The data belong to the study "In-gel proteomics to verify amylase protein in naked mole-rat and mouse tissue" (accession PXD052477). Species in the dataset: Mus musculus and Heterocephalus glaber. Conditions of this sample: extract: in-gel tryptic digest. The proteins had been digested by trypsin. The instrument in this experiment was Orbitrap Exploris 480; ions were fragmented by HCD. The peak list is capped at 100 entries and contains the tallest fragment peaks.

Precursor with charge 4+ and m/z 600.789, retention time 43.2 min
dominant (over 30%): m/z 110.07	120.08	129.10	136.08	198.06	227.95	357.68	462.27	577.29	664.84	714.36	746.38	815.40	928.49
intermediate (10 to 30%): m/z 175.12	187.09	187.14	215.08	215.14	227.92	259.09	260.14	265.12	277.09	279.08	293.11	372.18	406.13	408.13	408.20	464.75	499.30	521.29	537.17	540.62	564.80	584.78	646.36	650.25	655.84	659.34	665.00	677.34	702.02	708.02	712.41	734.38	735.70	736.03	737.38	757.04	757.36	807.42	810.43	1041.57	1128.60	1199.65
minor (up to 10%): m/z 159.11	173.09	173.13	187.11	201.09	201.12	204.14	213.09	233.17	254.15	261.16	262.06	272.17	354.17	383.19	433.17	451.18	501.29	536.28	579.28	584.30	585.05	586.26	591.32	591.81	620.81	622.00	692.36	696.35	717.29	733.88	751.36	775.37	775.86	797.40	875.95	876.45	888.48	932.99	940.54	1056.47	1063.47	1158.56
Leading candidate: M(ox)MEEIMKYEASILTHDSSIR
How sure: toss-up
Lower-ranked matches: MM(ox)EEIMKYEASILTHDSSIR (toss-up)
The doubt is over which residue is modified.
Precursor neutral mass: 2399.127 Da
Fragment ions (first sequence): imm. H at 110.07; imm. Y at 136.08; int EA-CO at 173.09; int SI-CO at 173.13; y1 at 175.12; int LT-CO at 187.14; int EA at 201.09; int SI at 201.12; b2-CH4SO at 215.08; int LT at 215.14; int EE at 259.09; int MK at 260.14; int YE-CO at 265.12; b2 at 279.08; int YE at 293.11; int EEI-H2O at 354.17; y6++ at 357.68; int EEI at 372.18; b3 at 408.13; y7++ at 408.20; int YEAS at 451.18; y4 at 462.27; y8++ at 464.75; y9++ at 521.29; b4 at 537.17; y14+++ at 540.62; y10++ at 564.80; y5 at 577.29; y15+++ at 584.30; p-CH4SO++++ at 584.78; b5-CH4SO at 586.26; y11-H2O++ at 591.32; y11-NH3++ at 591.81; y16+++ at 622.00; b5 at 650.25; y12-H2O++ at 655.84; y12++ at 664.84; y6-H2O at 696.35; y18+++ at 708.02; y6 at 714.36; b6-CH4SO at 717.29; y13-H2O++ at 737.38; y13++ at 746.38; y7-H2O at 797.40; y14++ at 810.43; y7 at 815.40; y15++ at 875.95; y15++ isotope at 876.45; y8 at 928.49; y9 at 1041.57; y10 at 1128.60; y11 at 1199.65